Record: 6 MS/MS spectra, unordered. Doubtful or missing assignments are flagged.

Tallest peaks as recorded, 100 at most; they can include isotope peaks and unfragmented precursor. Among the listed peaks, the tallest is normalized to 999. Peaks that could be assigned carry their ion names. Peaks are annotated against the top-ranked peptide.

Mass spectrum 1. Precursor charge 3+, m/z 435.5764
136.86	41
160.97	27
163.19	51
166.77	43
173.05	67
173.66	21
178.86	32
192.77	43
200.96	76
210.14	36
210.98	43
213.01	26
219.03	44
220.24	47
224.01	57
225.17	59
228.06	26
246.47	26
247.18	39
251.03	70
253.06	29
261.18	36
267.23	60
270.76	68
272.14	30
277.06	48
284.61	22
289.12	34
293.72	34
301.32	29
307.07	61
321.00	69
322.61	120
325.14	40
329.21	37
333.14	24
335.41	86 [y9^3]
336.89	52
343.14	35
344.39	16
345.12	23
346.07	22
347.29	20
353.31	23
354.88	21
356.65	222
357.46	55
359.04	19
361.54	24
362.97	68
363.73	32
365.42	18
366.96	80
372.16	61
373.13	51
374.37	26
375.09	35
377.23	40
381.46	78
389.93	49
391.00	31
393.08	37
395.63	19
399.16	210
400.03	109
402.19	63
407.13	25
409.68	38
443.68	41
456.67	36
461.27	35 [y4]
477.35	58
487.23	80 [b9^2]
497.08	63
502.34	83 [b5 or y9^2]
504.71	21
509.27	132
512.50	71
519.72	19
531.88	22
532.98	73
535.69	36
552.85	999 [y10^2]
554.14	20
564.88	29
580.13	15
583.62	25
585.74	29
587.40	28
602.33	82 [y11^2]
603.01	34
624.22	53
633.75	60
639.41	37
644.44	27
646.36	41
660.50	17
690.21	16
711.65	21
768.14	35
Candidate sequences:
- TVTVTLGD[+57.0215]EKGK (55%)
- TVTVTLGDE[+57.0215]KGK (5%)

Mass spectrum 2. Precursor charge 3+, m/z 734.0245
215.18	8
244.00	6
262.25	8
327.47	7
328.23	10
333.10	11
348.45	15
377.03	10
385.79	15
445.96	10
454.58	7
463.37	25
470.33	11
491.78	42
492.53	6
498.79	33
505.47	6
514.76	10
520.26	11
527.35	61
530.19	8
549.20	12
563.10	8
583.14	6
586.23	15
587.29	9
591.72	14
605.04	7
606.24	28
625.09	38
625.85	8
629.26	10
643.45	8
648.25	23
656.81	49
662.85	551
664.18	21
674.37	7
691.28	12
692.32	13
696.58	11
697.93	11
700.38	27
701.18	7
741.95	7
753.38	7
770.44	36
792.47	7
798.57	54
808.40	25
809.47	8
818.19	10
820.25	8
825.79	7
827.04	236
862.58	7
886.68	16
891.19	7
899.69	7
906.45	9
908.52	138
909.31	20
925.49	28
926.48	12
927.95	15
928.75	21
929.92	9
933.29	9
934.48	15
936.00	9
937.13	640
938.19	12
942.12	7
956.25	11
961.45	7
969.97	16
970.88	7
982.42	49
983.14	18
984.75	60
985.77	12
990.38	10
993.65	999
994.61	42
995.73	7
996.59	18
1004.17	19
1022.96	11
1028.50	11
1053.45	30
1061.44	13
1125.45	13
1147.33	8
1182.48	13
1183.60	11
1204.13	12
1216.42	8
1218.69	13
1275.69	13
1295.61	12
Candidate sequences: no confident match

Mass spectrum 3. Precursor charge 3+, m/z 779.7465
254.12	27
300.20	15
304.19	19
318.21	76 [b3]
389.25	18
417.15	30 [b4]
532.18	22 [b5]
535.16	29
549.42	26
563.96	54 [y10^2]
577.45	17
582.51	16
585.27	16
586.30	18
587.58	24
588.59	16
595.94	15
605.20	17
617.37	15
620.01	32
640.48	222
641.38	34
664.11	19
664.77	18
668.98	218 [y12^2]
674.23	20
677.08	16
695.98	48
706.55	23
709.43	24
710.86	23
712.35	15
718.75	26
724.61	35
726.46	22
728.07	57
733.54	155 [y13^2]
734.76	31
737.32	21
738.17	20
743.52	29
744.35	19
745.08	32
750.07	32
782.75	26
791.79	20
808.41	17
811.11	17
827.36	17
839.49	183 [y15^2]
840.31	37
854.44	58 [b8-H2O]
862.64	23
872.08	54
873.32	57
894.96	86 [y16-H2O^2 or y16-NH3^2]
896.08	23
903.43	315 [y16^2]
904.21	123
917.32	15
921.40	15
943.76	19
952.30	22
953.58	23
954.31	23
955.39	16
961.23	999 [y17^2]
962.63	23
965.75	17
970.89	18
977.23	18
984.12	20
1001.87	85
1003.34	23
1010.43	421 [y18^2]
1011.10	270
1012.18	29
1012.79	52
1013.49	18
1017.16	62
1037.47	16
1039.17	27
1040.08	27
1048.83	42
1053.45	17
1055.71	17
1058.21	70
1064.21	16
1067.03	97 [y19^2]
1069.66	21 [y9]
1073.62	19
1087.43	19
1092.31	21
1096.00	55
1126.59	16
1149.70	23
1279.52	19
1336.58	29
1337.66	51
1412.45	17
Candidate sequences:
- M[+15.9949]GLVDQLVEPLGPGIKSPE[+57.0215]ER (40%)
- M[+15.9949]GLVDQLVEPLGPGIK[+57.0215]SPEER (20%)
- M[+15.9949]GLVDQLVEPLGPGIKSPEE[+57.0215]R (5%)

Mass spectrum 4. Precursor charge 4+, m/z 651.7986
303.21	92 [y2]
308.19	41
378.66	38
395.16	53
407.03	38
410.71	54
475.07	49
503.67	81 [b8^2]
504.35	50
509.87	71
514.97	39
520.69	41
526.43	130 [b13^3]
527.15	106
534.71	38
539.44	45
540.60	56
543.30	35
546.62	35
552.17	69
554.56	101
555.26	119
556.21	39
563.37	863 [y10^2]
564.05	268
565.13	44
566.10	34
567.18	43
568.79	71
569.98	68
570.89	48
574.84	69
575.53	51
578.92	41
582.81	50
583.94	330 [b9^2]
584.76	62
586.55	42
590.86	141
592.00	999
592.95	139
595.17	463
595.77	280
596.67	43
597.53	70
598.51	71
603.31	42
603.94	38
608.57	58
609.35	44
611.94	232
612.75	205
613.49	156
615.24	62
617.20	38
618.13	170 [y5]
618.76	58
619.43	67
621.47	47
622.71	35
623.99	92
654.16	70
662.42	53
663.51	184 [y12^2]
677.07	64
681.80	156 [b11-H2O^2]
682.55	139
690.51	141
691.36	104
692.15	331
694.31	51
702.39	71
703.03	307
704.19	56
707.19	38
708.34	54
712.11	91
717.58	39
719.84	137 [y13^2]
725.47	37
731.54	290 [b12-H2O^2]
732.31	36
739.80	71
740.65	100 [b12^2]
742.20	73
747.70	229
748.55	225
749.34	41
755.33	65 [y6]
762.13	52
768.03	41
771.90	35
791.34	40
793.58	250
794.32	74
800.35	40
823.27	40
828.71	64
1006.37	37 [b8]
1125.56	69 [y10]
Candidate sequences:
- [+57.0215]-LLHGHM[+15.9949]DEC[+57.0215]LTVPSGEHGEEQR (40%)
- LLHGH[+57.0215]M[+15.9949]DEC[+57.0215]LTVPSGEHGEEQR (15%)
- LLH[+57.0215]GHM[+15.9949]DEC[+57.0215]LTVPSGEHGEEQR (15%)

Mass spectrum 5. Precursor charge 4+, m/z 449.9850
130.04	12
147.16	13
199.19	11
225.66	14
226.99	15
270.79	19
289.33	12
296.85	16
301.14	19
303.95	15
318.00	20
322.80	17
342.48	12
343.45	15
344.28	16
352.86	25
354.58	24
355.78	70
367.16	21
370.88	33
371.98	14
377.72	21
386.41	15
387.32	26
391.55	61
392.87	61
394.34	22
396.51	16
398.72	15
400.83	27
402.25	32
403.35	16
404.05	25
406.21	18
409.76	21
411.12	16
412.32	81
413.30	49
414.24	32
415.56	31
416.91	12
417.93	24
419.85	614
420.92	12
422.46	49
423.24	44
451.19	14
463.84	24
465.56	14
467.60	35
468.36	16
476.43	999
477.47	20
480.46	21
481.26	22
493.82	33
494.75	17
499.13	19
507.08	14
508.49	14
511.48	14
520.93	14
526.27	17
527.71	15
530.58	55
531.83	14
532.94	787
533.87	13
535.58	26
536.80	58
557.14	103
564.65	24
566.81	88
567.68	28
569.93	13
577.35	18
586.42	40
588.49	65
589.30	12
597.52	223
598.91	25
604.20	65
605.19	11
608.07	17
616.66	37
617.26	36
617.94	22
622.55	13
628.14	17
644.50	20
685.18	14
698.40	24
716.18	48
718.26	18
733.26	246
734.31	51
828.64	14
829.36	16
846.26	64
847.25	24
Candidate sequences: no confident match

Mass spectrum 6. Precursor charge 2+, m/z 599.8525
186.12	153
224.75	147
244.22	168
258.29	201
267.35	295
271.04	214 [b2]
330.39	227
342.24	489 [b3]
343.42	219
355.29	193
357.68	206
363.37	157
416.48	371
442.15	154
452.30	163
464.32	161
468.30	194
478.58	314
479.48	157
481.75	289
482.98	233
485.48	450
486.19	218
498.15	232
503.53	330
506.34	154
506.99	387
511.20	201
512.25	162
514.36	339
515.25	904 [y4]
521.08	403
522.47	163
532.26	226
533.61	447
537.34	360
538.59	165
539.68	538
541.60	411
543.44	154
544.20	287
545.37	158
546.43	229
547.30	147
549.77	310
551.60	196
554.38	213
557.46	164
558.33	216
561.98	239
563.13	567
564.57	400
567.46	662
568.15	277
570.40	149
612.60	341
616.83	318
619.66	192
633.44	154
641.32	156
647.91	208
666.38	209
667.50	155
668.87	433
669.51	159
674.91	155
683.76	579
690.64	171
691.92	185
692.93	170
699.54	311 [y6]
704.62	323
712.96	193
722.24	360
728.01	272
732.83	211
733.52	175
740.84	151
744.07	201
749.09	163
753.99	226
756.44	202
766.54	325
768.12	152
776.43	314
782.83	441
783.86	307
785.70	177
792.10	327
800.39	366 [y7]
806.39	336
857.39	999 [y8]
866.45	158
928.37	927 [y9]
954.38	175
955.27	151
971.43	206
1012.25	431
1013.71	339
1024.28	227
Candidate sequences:
- [+57.0215]-VNAGTLAVLQR (35%)

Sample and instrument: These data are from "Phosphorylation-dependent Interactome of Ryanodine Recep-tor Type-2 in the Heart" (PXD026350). The specimen is from Mus musculus. The proteins were cleaved with trypsin. Tandem mass spectra were obtained on LTQ Orbitrap Discovery by means of CID fragmentation. Fragment masses are of low resolution, good to about 0.5 m/z.